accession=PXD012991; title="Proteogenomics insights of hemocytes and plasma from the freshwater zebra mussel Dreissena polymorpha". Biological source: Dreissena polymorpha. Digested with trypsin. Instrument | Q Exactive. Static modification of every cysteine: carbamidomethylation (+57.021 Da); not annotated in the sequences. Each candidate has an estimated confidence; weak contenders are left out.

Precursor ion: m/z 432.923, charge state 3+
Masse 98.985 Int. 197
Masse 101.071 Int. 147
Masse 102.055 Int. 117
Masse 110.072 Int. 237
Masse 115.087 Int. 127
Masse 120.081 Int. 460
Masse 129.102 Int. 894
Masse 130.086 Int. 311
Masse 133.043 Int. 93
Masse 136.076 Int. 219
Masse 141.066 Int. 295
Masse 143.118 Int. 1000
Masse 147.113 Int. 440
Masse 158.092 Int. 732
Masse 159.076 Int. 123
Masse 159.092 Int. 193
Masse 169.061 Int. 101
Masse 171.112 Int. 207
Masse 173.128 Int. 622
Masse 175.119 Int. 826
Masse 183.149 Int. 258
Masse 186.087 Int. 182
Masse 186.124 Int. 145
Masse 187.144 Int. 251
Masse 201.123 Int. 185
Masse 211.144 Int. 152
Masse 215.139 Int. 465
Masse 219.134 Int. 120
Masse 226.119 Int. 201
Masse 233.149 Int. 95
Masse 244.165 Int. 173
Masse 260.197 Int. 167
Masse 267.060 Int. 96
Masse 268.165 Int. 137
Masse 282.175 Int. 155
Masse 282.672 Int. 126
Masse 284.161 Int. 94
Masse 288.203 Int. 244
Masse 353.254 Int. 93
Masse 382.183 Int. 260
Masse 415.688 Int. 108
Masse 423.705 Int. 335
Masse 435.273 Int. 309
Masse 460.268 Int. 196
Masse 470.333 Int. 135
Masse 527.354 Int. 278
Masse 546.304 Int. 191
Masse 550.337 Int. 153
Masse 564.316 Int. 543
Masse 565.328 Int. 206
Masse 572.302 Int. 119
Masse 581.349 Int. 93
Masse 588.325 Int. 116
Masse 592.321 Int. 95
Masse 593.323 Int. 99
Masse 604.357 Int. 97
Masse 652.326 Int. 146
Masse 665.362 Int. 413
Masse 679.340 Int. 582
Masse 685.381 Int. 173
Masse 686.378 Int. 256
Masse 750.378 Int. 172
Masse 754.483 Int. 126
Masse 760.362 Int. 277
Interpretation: AVEDKNIGPLIK - confident
Mods: none
Molecular formula: C58H101N15O18
Backbone bonds with an ion: 7 of 11
Order not fixed by the main ion series: A1-V2, E3-K5, N6-I7
Ions assigned: 143.118 a2 | 129.102 y1-H2O | 147.113 y1 | 130.086 y1-NH3 | 527.354 y5 | 187.144 y3^2 | 171.112 b2 | 260.197 y2 | 470.333 y4 | 754.483 y7 | 102.055 E immonium | 604.357 y11-H2O^2
Another precursor seems to contribute: NADEFLR [z=2] - 175.119 y1 | 186.087 b2 | 288.203 y2 | 435.273 y3 | 564.316 y4 | 679.340 y5 | 750.378 y6